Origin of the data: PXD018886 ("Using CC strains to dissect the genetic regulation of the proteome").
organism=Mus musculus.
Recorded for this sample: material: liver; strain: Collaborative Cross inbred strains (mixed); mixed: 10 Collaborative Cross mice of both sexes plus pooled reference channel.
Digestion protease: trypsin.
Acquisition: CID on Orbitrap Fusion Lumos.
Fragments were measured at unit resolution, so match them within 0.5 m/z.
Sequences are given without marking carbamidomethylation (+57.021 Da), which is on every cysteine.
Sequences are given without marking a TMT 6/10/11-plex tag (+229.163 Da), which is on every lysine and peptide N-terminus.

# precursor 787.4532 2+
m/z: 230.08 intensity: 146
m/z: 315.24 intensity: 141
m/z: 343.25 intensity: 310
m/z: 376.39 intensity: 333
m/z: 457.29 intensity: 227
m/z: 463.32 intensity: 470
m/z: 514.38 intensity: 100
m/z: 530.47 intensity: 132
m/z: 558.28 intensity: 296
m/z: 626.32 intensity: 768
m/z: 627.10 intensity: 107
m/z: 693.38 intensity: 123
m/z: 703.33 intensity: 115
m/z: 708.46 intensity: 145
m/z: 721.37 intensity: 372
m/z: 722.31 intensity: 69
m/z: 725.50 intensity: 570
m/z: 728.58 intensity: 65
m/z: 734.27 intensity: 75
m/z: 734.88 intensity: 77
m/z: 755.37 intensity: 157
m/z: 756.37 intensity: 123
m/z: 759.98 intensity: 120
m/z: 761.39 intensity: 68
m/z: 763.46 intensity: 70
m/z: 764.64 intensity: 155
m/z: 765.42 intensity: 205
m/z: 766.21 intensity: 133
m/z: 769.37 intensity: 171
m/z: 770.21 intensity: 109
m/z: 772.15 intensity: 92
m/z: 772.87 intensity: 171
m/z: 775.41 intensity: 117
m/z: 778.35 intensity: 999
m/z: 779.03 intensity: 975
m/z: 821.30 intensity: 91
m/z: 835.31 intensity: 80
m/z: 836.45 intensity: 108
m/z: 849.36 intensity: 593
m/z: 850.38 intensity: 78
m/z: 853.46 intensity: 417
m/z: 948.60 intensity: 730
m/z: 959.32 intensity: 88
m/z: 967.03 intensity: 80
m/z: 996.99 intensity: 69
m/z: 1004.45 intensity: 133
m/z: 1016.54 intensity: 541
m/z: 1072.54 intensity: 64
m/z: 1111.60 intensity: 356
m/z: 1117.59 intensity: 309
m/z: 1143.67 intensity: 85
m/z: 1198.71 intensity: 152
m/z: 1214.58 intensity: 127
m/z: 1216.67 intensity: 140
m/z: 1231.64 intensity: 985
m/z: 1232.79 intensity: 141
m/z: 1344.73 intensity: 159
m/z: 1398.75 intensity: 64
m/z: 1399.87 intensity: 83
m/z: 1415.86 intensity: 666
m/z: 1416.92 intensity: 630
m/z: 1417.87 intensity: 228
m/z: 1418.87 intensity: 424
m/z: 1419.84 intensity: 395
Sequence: INTYQVYSK
Confidence in the match: 0.99
Runners-up: nothing close
Modified residues: only the fixed ones | Monoisotopic mass: 1572.8917 Da | Error: +0.1 ppm | Cleavages seen: 8 of 8 | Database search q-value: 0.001 | Protein match: Glycine N-acyltransferase (Glyat, Q91XE0) | Protein's organism: Mus musculus | Peptide ends: one end was not made by the enzyme | Order not shown by the fragments: none
Peak identities:
315.24	a1
343.25	b1
376.39	y1
457.29	b2
463.32	y2
530.47	a3
558.28	b3
626.32	y3
693.38	a4
703.33	b4-H2O
708.46	y4-NH3
721.37	b4
722.31	b4 isotope
725.50	y4
778.35	precursor-H2O^2+
836.45	y5-NH3
849.36	b5
850.38	b5 isotope
853.46	y5
948.60	b6
1016.54	y6
1111.60	b7
1117.59	y7
1198.71	b8
1214.58	y8-NH3
1231.64	y8
1232.79	y8 isotope